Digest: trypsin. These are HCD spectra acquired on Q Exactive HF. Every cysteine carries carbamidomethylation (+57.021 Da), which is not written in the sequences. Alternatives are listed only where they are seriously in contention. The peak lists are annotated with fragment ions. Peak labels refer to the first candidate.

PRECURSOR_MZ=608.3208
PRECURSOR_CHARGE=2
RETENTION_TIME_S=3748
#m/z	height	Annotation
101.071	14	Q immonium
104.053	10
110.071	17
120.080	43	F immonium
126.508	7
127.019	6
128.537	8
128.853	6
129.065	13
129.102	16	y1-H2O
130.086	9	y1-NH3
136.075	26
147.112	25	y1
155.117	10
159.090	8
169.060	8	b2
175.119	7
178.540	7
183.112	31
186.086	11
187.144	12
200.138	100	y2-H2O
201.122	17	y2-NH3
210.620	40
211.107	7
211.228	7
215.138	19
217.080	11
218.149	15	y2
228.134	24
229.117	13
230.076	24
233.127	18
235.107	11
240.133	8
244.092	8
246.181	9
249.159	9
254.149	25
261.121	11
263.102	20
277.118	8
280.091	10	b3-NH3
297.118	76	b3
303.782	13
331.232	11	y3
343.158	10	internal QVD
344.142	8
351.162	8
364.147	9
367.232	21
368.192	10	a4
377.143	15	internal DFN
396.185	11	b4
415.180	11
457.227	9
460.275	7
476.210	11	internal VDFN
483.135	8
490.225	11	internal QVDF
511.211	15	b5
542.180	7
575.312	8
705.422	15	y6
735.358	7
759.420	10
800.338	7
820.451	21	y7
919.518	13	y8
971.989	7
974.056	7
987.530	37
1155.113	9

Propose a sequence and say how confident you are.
{"[-17.0265]-QGQVDFNIIAK": "99%"}